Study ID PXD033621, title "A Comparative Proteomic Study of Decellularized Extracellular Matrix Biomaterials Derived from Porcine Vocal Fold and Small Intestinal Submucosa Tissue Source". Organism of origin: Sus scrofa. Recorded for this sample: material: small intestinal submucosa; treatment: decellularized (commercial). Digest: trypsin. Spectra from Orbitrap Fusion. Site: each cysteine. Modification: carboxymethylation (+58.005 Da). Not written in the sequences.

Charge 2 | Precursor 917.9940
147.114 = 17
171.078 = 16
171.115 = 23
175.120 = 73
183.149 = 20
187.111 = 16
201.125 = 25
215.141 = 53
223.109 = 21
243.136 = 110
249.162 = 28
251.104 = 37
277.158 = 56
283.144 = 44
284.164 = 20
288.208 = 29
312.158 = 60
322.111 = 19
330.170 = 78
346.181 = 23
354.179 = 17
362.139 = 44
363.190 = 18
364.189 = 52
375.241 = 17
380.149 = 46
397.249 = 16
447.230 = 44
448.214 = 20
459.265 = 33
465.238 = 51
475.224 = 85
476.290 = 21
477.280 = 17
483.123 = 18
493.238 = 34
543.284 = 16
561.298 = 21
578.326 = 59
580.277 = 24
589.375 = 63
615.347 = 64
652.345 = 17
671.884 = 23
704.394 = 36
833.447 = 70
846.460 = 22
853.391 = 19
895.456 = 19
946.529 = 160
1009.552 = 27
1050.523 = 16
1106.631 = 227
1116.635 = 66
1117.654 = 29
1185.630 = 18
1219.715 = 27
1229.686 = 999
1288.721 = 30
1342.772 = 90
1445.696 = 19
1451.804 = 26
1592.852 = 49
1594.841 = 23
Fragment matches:
175.120	y1 +R
288.208	y2 +I
375.241	y3 +S
476.290	y4 +T
589.375	y5 +I
704.394	y6 +D
833.447	y7 +E
946.529	y8 +L
1116.635	y10 +GI
1229.686	y11 +P(ox)
615.347	y11^2
1342.772	y12 +L
671.884	y12^2
1592.852	y14 +SY
243.136	b2 +LE
330.170	b3 +S
493.238	b4 +Y
459.265	y4-NH3
312.158	b3-H2O
475.224	b4-H2O
215.141	a2
465.238	a4
171.078	int(P(ox)G)
171.115	int(GI)
201.125	int(SI)
223.109	int(SY-CO)
249.162	int(YL-CO)
251.104	int(SY)
277.158	int(YL)
284.164	int(LP(ox)G)
346.181	int(SYL-H2O)
362.139	int(ESY-H2O)
364.189	int(SYL)
380.149	int(ESY)
397.249	int(LP(ox)GI)
447.230	int(YLP(ox)G)
Matches:
- LESYLP(ox)GILEDITSIR (prob. 90%)
Elemental formula: C82H135N19O28
Calculated monoisotopic mass: 1833.9724 Da
Error: +0.6 ppm
Neutral mass: 1833.973 Da
Order taken from the database: L1-E2, G7-I8